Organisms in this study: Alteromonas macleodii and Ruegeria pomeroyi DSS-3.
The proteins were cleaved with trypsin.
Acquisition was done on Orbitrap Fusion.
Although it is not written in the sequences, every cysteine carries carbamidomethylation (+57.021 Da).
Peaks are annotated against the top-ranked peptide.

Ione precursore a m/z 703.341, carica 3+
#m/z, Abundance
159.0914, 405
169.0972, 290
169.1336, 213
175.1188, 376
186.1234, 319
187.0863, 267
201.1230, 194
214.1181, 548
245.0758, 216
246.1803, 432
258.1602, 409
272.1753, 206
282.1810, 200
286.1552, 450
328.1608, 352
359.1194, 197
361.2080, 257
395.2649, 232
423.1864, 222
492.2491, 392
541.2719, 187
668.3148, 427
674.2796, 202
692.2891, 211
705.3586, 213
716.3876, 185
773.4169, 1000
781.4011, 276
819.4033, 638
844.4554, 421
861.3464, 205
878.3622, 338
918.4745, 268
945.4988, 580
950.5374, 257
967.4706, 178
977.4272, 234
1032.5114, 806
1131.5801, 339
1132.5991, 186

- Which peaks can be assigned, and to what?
  y(2) +VK (246.1803) | y(3) +D (361.2080) | y(4) +M (492.2491) | y(6) +NV (705.3586) | y(7) +N (819.4033) | y(8) +V (918.4745) | y(9) +N (1032.5114) | y(10) +V (1131.5801) | b(2) +VW (286.1552) | b(7) (878.3622) | b(8) +V (977.4272) | b(7)-NH3 (861.3464) | a(2) (258.1602) | int NV-CO (186.1234) | int NV (214.1181) | int DE (245.0758) | int NVN (328.1608) | int DEN (359.1194) | immonium W (159.0914)

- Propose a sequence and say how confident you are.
  VWSFDENVVNVNNVMDVK, probability 99%

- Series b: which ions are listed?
  b2, b7 and b8.

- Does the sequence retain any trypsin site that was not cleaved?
  No, none.

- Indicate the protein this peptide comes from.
  Uncharacterized protein (SPO1220, Q5LU38, Ruegeria pomeroyi), residues 87 to 104.